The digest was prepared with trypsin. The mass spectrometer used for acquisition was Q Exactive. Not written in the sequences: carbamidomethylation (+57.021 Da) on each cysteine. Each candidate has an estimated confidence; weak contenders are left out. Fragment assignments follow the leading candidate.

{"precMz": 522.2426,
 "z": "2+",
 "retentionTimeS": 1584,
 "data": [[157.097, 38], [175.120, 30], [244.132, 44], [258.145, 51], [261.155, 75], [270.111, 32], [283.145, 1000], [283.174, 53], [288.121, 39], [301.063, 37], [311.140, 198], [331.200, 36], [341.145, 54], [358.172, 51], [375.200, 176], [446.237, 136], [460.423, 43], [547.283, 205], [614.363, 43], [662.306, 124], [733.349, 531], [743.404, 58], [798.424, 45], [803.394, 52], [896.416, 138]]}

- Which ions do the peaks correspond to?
  y2-NH3 (244.132); y2 (261.155); internal ADT-H2O (270.111); a2 (283.145); internal ADT (288.121); b2 (311.140); y3-NH3 (358.172); y3 (375.200); y4 (446.237); y5 (547.283); y6 (662.306); y7 (733.349); y8 (896.416)

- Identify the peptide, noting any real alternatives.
  * FYADTANNK, probability 99%

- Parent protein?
  Copper induced cell-surface protein (THAPSDRAFT_24571, B8CAV0, Thalassiosira pseudonana), residues 476 to 484 (not unique: other genes encoding it, 1).